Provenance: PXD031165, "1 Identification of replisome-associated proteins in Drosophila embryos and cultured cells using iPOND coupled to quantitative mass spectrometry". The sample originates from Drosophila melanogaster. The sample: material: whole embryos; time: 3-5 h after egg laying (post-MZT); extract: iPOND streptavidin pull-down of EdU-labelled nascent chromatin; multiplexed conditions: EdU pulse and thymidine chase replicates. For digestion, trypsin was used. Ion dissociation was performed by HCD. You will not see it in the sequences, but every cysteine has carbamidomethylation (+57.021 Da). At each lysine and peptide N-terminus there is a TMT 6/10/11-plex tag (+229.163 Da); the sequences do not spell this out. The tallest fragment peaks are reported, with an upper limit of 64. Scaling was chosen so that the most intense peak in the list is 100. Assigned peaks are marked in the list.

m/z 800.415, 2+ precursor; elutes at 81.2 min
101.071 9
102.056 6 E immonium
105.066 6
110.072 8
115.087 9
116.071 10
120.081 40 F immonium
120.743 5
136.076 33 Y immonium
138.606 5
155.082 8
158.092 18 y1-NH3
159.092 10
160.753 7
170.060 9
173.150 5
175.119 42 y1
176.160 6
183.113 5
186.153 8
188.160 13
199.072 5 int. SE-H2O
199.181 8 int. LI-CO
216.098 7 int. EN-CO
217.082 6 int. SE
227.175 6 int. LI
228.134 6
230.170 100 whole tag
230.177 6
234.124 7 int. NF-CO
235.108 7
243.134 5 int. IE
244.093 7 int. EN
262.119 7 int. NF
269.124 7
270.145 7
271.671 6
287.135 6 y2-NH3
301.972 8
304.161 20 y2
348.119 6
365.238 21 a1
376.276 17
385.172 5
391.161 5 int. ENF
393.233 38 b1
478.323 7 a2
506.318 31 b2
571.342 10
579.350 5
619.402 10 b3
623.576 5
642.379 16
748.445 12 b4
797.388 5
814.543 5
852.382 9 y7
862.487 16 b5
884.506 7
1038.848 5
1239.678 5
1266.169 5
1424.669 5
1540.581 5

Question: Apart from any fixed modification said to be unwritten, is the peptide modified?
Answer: Negative.

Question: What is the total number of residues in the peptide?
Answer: 11 amino acid residues.

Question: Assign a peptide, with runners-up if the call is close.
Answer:
- YLIENFASEER: confident, 99%

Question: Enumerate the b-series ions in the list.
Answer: b1, b2, b3, b4 and b5.